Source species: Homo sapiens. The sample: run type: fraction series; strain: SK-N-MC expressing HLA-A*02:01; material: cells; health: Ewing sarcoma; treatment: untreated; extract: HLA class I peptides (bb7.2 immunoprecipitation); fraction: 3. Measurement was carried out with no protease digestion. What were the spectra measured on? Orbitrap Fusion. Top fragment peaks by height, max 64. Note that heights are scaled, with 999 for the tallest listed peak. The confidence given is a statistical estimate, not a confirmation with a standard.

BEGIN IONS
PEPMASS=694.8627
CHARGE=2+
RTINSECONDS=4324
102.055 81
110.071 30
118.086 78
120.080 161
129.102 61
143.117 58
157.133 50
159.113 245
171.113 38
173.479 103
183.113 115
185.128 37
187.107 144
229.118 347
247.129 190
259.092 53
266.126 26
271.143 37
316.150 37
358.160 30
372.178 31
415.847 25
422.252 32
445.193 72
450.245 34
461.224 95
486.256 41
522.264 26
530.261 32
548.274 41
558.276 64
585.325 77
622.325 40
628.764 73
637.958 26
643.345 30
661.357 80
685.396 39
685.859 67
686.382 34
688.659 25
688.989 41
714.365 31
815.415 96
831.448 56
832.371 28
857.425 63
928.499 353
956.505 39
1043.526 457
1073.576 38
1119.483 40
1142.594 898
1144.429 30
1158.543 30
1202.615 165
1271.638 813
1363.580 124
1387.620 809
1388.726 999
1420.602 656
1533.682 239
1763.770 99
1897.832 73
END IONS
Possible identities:
  SVEELKEIDVEV	confident, 99%
Elemental formula: C60H101N13O24
Mass error: +1.9 ppm
Source protein: Pyruvate dehydrogenase E1 component subunit alpha, somatic form, mitochondrial (PDHA1, P08559)
Position in protein: 331-342
Protein's organism: Homo sapiens
Assignments: 102.06 [Imm-E] | 118.09 [y1] | 159.11 [a2] | 187.11 [b2] | 229.12 [y2-H2O] | 247.13 [y2] | 259.09 [int(EE)] | 316.15 [b3] | 358.16 [int(VEE)] | 372.18 [int(EEL)] | 445.19 [b4] | 461.22 [y4] | 486.26 [int(KEID)] | 522.26 [b9++] | 558.28 [b5] | 685.86 [parent-H2O++] | 815.42 [b7] | 831.45 [y7] | 928.50 [b8] | 1043.53 [b9] | 1073.58 [y9] | 1142.59 [b10] | 1202.62 [y10] | 1271.64 [b11]